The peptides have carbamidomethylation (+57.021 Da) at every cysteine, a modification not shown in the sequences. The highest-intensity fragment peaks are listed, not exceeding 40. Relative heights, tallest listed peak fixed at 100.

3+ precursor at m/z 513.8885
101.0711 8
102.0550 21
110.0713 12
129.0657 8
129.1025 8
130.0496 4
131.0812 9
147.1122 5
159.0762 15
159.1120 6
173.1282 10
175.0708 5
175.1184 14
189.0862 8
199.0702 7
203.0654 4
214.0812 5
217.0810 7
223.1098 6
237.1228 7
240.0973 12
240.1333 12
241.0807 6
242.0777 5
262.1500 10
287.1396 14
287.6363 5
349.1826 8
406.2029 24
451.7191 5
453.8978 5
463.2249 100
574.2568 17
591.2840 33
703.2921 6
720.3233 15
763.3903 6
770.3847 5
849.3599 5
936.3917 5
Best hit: ASVDSGSSEEQGGSSR (confident, 99%)
Chemical formula: C57H94N20O30
Calculated monoisotopic mass: 1538.6445 Da
Precursor error: -0.5 ppm
Cleavages seen: 10 of 15
Source protein: Polymeric immunoglobulin receptor (PIGR, P01833)
Species: Homo sapiens
Precursor neutral mass: 1538.644 Da
Residues the ladder does not order: A1-S2, V3-S7
Fragment annotation: immonium Q 101.0711, immonium E 102.0550, a2 131.0812, b2 159.0762, internal SS 175.0708, y1 175.1184, internal SE-CO 189.0862, internal SE-H2O 199.0702, internal DS 203.0654, internal SE 217.0810, y5-H2O++ 223.1098, b3-H2O 240.1333, y2 262.1500, y6-H2O++ 287.1396, y6-NH3++ 287.6363, y3 349.1826, y4 406.2029, y5 463.2249, y6-NH3 574.2568, y6 591.2840, y7-NH3 703.2921, y7 720.3233, y8 849.3599, y9 936.3917

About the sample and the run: The material is from Homo sapiens. Enzyme used for proteolysis: trypsin. Fragmentation: HCD.